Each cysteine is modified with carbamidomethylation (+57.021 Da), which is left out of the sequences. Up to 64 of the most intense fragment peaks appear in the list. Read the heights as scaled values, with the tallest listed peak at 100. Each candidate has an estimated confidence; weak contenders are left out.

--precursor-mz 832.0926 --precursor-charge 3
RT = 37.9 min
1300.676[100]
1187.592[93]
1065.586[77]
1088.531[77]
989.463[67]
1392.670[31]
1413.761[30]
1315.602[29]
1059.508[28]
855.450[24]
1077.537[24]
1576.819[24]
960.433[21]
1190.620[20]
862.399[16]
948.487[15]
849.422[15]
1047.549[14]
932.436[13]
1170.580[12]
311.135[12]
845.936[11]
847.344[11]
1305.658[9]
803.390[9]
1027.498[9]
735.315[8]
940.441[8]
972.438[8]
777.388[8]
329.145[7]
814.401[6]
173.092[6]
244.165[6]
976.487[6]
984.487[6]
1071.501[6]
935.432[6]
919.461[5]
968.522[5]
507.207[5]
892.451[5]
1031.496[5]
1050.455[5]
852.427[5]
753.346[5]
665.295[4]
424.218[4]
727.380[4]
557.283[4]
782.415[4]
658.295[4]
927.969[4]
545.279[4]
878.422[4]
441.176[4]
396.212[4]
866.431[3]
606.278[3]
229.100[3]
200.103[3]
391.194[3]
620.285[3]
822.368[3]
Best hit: EAQLAQYNYILVVGEQERNEK
Chance of being right: 0.99
Monoisotopic mass: 2493.2500 Da
Mass error: +2.4 ppm
Explained intensity: 50%
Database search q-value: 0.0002
Peaks accounted for:
* 173.092 = a2+
* 200.103 = int. AQ
* 311.135 = b3-H2O+
* 329.145 = b3+
* 391.194 = int. NYI
* 424.218 = b4-H2O+
* 441.176 = int. YNY
* 803.390 = y6+
* 845.936 = y14++
* 932.436 = y7+
* 972.438 = y8-NH3+
* 989.463 = y8+
* 1071.501 = y9-NH3+
* 1088.531 = y9+
* 1170.580 = y10-NH3+
* 1187.592 = y10+
* 1300.676 = y11+
* 1413.761 = y12+
* 1576.819 = y13+

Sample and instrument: The material is from Polytomella sp. SAG 198.80. Experimental condition: strain: SAG 198.80; material: cells; medium: HBP medium with butyrate (1 gC/L); time: exponential growth phase. The proteins were cleaved with trypsin. Instrument = Q Exactive HF.